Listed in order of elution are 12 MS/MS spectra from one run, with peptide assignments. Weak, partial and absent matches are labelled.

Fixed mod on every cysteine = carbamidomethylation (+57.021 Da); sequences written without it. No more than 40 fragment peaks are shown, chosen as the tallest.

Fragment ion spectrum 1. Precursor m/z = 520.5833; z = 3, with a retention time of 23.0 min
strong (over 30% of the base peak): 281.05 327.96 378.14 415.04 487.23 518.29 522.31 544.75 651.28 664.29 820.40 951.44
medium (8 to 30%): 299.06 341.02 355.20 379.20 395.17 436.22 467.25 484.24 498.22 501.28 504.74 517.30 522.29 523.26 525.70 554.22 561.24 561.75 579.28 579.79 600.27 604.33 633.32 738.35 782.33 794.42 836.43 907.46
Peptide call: TIQEHMSESEQLK, probability 0.90
Calculated monoisotopic mass: 1558.7297 Da; Observed mass: 1558.728 Da; Stretches of unproven order: T1-E4, S7-E8, E10-K13
Peak labels: 664.29 -> y11-H2O++, 820.40 -> y7, 544.75 -> y9++, 951.44 -> y8, 604.33 -> y5, 600.27 -> y10-H2O++, 395.17 -> internal QEH, 517.30 -> y4

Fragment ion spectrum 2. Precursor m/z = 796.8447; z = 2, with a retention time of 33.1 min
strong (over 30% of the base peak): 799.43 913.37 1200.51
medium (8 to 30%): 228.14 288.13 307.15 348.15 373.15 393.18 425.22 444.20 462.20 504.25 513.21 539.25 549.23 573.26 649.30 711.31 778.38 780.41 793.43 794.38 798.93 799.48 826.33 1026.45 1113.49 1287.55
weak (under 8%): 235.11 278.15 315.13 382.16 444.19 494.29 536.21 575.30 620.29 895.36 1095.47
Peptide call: ASFSSSLSDGDNSYR, probability 0.99
Calculated monoisotopic mass: 1591.6750 Da; Observed mass: 1591.675 Da; Stretches of unproven order: A1-F3, G10-D11, S13-R15
Peak labels: 913.37 -> y8, 1200.51 -> y11, 1113.49 -> y10, 1026.45 -> y9, 711.31 -> y6, 539.25 -> y4, 393.18 -> b4, 1287.55 -> y12, 826.33 -> y7, 549.23 -> b6-H2O, 462.20 -> b5-H2O, 288.13 -> b3-H2O, 425.22 -> y3, 1095.47 -> y10-H2O, 235.11 -> internal SF, 895.36 -> y8-H2O, 278.15 -> a3

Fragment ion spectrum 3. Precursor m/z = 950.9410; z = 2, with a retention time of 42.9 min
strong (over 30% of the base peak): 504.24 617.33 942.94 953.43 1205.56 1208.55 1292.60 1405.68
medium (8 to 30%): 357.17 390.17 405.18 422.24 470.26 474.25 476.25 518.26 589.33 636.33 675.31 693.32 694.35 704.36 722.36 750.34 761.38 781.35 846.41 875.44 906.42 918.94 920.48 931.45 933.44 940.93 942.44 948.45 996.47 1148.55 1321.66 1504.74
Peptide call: WTEYLGPEM(+15.99)AASVSSTR, probability 0.90
Calculated monoisotopic mass: 1899.8673 Da; Observed mass: 1899.867 Da; Stretches of unproven order: W1-L5, P7-A11, S12-R17
Peak labels: 1208.55 -> y12, 693.32 -> b5, 675.31 -> b5-H2O, 750.34 -> b6, 918.94 -> precursor-CH4SO++, 636.33 -> y6, 761.38 -> y8-NH3

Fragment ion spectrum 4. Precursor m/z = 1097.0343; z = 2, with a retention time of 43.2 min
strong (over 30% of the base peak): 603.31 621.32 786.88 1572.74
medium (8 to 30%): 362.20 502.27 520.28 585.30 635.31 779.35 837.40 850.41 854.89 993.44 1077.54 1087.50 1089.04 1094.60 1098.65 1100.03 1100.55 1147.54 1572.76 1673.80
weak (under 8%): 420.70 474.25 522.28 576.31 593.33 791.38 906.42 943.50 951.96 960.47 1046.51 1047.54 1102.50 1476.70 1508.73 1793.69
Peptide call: SSVFVTPPQGM(+15.99)PVSQSWSQK, probability 0.90
Calculated monoisotopic mass: 2192.0572 Da; Observed mass: 2192.054 Da; Stretches of unproven order: S1-V3, F4-V5, P7-M11, P12-V13, S14-Q15, S16-W17, S18-K20
Peak labels: 786.88 -> y14++, 1572.74 -> y14, 621.32 -> b6, 603.31 -> b6-H2O, 520.28 -> b5, 837.40 -> y15++, 1147.54 -> b11, 850.41 -> y7, 1673.80 -> y15, 635.31 -> y5, 502.27 -> b5-H2O, 362.20 -> y3, 960.47 -> y17++, 593.33 -> a6, 951.96 -> y17-NH3++, 1046.51 -> y9

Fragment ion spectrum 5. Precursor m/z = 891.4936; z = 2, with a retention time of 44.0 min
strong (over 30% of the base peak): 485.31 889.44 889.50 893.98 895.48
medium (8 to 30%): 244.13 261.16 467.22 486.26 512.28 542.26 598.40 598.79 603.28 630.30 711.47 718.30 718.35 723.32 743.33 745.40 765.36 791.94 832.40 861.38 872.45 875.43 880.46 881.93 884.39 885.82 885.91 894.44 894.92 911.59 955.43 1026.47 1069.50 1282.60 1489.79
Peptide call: LSHEEFQTVILPAAVK, probability 0.90
Calculated monoisotopic mass: 1780.9723 Da; Observed mass: 1780.973 Da; Stretches of unproven order: L1-E4, E5-F6, T8-V9, P12-K16
Peak labels: 485.31 -> y5, 743.33 -> b6, 467.22 -> b4, 911.59 -> y9, 598.40 -> y6, 711.47 -> y7, 955.43 -> b8-NH3

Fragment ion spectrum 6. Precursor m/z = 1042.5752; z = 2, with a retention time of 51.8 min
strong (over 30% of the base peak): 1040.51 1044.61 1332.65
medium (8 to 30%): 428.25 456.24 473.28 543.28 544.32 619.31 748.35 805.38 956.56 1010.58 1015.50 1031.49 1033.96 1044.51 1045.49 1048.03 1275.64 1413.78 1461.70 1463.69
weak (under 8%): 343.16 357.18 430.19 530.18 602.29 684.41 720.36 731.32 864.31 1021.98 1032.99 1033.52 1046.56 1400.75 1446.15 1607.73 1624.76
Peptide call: GDVSALKPTIM(+15.99)TAVPAILDR, probability 0.90
Calculated monoisotopic mass: 2083.1347 Da; Observed mass: 2083.136 Da; Stretches of unproven order: G1-D2, V3-A5, P8-V14, P15-R20
Peak labels: 1413.78 -> y13, 543.28 -> b6, 1010.58 -> precursor-CH4SO++, 956.56 -> y18++, 430.19 -> b5, 684.41 -> y6, 1400.75 -> b14

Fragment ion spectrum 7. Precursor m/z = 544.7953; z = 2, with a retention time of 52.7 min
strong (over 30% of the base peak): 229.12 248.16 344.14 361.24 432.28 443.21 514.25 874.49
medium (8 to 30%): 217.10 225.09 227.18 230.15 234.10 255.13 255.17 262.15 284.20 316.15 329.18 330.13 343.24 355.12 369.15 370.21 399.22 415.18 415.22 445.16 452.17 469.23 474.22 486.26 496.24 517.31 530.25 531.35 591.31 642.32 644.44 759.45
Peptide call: DVDDLVALTK, probability 0.99
Calculated monoisotopic mass: 1087.5761 Da; Observed mass: 1087.576 Da; Stretches of unproven order: D1-V2, T9-K10
Peak labels: 344.14 -> internal DDL, 432.28 -> y4, 443.21 -> internal VDDL, 874.49 -> y8, 361.24 -> y3, 248.16 -> y2, 531.35 -> y5, 445.16 -> b4, 330.13 -> b3, 284.20 -> internal LVA, 759.45 -> y7, 343.24 -> y3-H2O, 644.44 -> y6, 230.15 -> y2-H2O, 399.22 -> internal DLVA

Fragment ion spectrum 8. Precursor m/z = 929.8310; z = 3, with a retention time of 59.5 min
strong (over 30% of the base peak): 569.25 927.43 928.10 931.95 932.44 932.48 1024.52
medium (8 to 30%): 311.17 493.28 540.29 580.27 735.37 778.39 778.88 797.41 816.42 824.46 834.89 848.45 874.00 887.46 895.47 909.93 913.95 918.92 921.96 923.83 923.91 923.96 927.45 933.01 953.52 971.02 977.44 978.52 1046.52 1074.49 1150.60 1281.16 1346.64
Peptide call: ILENAGHLPLAYITASVHGLNDIAER, probability 0.60
Observed mass: 2786.471 Da
Peak labels: 1024.52 -> y9, 971.02 -> b19-NH3++, 887.46 -> y8, 735.37 -> b7, 1281.16 -> y24++, 848.45 -> b8, 923.83 -> precursor-H2O+++, 1150.60 -> b22++

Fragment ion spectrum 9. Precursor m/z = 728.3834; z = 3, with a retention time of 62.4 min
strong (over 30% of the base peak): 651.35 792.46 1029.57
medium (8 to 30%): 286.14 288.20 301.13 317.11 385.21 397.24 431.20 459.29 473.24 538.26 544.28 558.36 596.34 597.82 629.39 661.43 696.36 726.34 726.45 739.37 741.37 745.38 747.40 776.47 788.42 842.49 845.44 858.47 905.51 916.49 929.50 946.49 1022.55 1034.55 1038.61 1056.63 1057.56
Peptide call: HAESLIPSSLNEEDFLLLR, probability 0.90
Calculated monoisotopic mass: 2182.1270 Da; Observed mass: 2182.128 Da; Stretches of unproven order: H1-L5, P7-N11, F15-L17, L18-R19
Peak labels: 651.35 -> b6, 538.26 -> b5, 905.51 -> y7, 776.47 -> y6, 1034.55 -> y8, 385.21 -> internal IPSS, 661.43 -> y5, 288.20 -> y2

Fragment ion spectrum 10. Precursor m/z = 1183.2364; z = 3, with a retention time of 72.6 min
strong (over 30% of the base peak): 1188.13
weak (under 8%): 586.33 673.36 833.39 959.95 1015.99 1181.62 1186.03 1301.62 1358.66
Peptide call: FVPNQEGNICTVCDLAVIGADASGLLCSPSQVR, probability 0.60
Observed mass: 3546.687 Da
Peak labels: 833.39 -> y7, 673.36 -> y6, 586.33 -> y5

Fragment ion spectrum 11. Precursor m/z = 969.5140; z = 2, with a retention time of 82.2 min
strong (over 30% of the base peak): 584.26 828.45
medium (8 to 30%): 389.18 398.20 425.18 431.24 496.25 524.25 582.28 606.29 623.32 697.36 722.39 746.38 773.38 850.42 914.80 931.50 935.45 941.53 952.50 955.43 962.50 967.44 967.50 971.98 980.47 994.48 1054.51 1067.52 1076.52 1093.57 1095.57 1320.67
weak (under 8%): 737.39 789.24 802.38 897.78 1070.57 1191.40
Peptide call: DMVIVLRNELIMNSYK, probability 0.60
Observed mass: 1937.013 Da
Peak labels: 980.47 -> y8-NH3, 941.53 -> b8, 1070.57 -> b9

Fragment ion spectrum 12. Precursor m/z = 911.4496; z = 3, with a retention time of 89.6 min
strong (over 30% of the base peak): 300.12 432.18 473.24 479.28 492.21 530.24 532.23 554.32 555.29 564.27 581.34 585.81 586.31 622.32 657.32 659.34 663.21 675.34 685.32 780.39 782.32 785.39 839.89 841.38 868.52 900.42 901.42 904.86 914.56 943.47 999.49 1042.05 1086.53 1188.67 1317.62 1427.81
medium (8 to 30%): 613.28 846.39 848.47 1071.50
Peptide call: TMVLETADLLTEVTESVDYYVQGR, probability 0.90
Calculated monoisotopic mass: 2731.3262 Da; Observed mass: 2731.327 Da; Stretches of unproven order: T1-T6, A7-E15, Y20-R24
Peak labels: 1086.53 -> y9, 999.49 -> y8, 622.32 -> y5, 785.39 -> y6, 900.42 -> y7, 473.24 -> internal MVLE, 657.32 -> b6-H2O, 675.34 -> b6, 1071.50 -> y19-NH3++

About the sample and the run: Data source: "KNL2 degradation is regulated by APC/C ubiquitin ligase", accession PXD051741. The origin of the sample is Arabidopsis thaliana. Sample details: extract: IgG bead affinity purification, in-gel tryptic digest. Digestion was done with trypsin. MS instrument: maXis.